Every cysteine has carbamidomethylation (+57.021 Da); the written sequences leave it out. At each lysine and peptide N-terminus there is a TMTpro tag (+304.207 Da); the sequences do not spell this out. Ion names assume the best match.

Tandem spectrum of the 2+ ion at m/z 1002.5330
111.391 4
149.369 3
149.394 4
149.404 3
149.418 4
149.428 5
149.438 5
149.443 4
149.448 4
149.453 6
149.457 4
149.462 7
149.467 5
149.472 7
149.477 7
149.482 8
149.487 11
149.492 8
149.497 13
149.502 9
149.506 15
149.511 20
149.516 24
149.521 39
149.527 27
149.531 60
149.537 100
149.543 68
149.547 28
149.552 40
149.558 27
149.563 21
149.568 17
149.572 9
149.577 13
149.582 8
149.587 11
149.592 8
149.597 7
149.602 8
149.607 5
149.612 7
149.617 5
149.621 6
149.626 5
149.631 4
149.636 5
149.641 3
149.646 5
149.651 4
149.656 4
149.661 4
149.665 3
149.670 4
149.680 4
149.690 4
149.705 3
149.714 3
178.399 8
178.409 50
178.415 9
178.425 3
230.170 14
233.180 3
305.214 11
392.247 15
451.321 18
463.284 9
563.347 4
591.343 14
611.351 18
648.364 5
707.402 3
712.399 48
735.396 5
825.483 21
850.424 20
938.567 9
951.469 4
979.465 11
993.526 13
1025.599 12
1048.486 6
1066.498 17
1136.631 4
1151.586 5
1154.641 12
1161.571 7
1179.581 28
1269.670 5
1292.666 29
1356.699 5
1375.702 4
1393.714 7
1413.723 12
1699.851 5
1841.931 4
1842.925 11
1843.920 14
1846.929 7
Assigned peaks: 305.214 -> tag ion; 392.247 -> b1; 451.321 -> y1; 463.284 -> b2; 563.347 -> a3; 591.343 -> b3; 611.351 -> y2; 648.364 -> b4; 707.402 -> a5; 712.399 -> y3; 735.396 -> b5; 825.483 -> y4; 850.424 -> b6; 938.567 -> y5; 951.469 -> a7; 979.465 -> b7; 993.526 -> parent-H2O²⁺; 1025.599 -> y6; 1048.486 -> b8-H2O; 1066.498 -> b8; 1136.631 -> y7-H2O; 1151.586 -> a9; 1154.641 -> y7; 1161.571 -> b9-H2O; 1179.581 -> b9; 1269.670 -> y8; 1292.666 -> b10; 1356.699 -> y9; 1375.702 -> b11-H2O; 1393.714 -> b11; 1413.723 -> y10
Proposed peptides: {"SAQGSDESLITCK": "99%"}
Elemental formula: C71[13C]14H144N18[15N]4O30S | Error: +1.2 ppm | Matched intensity: 30% | Bonds covered: 12 of 12 | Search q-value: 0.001 | Taxon: Homo sapiens | Termini: one end was not made by the enzyme

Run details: The sample was prepared from Homo sapiens. Cells lysed in 8 M urea/EPPS, reduced (TCEP), alkylated (iodoacetamide), methanol-chloroform precipitated, trypsin digested, TMT labelled and fractionated; analysed on Orbitrap Fusion Lumos. Enzymatic digestion was performed using trypsin. Setup: Orbitrap Fusion Lumos, HCD.